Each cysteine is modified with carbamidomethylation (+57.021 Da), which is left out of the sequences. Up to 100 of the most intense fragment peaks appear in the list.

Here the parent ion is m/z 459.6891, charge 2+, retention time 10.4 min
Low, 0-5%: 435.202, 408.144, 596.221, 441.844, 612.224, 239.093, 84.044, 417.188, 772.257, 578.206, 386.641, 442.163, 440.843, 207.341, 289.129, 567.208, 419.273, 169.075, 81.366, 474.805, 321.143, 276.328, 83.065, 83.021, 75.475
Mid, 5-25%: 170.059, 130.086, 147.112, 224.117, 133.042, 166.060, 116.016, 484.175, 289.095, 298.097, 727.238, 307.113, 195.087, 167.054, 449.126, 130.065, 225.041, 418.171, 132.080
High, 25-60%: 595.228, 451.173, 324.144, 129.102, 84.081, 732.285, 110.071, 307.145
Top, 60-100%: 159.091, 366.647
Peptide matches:
1. WHCQCK: 0.98
Chemical formula: C38H55N13O10S2
Monoisotopic mass: 917.3636 Da
Error: +0.0 ppm
Backbone bonds with an ion: 5 of 5
Precursor neutral mass: 917.364 Da
Order not fixed by the main ion series: none
Fragment annotation:
84.044,imm Q-NH3
84.081,imm K-NH3
110.071,imm H
129.102,y1-H2O
130.086,y1-NH3
133.042,imm C(cam)
147.112,y1
159.091,imm W
289.095,internal CQ
289.129,y2-H2O
298.097,internal HC
307.145,y2
324.144,b2
366.647,y5++
386.641,b5++
417.188,y3-H2O
418.171,y3-NH3
435.202,y3
449.126,internal CQC
451.173,p-NH3++
484.175,b3
578.206,y4-NH3
595.228,y4
612.224,b4
732.285,y5
772.257,b5

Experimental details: Biological source: Homo sapiens. Conditions of this sample: material: urine; method: MStern blot, Q Exactive, 75 min gradient, DDA. Digestion: trypsin. Fragmentation | HCD.